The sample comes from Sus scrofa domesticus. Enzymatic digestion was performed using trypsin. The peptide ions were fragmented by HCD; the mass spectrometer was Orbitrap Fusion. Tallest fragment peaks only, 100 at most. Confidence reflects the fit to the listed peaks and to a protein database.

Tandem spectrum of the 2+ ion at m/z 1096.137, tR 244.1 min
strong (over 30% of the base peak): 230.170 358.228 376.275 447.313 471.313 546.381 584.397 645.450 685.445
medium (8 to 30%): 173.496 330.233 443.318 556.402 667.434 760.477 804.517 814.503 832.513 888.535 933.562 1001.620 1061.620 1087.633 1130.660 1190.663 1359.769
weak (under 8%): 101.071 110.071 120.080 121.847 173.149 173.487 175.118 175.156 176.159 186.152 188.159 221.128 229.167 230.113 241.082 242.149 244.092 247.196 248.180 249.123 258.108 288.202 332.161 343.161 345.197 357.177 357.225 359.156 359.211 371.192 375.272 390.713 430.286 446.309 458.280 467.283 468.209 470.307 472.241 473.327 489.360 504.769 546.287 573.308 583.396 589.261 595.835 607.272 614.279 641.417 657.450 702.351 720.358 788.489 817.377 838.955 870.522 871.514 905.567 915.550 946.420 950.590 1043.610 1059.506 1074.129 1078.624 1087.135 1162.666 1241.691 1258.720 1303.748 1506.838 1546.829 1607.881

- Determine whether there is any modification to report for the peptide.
  Yes, it bears a TMT 6/10/11-plex tag on the N-terminus and a TMT 6/10/11-plex tag on K15.

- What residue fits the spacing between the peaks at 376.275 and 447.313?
  They sit 71.038 apart, and that matches alanine (A) (residue mass 71.037).

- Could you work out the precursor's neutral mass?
  The neutral mass is 2190.259 Da, from (m/z − 1.00728) × 2.

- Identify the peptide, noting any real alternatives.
  1. (+229.16)-QLITFTQELQDVVAK(+229.16) [0.99]

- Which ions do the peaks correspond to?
  101.071: Q immonium
120.080: F immonium
221.128: internal-TF-CO
230.113: internal-TQ
230.170: whole tag
242.149: internal-LQ
244.092: internal-QD
249.123: internal-TF
258.108: internal-QE
330.233: a1+
343.161: internal-QDV
357.177: internal-LQD
358.228: b1+
359.156: internal-TQE
371.192: internal-QEL
376.275: y1+
430.286: y2-NH3+
443.318: a2+
447.313: y2+
471.313: b2+
472.241: internal-TQEL
546.381: y3+
556.402: a3+
584.397: b3+
645.450: y4+
657.450: a4+
667.434: b4-H2O+
685.445: b4+
760.477: y5+
804.517: a5+
814.503: b5-H2O+
832.513: b5+
870.522: y6-H2O+
871.514: y6-NH3+
888.535: y6+
905.567: a6+
915.550: b6-H2O+
933.562: b6+
1001.620: y7+
1043.610: b7-H2O+
1061.620: b7+
1087.135: precursor-H2O++
1087.633: precursor-NH3++
1130.660: y8+
1162.666: a8+
1190.663: b8+
1241.691: y9-NH3+
1258.720: y9+
1303.748: b9+
1359.769: y10+
1506.838: y11+
1546.829: b11+
1607.881: y12+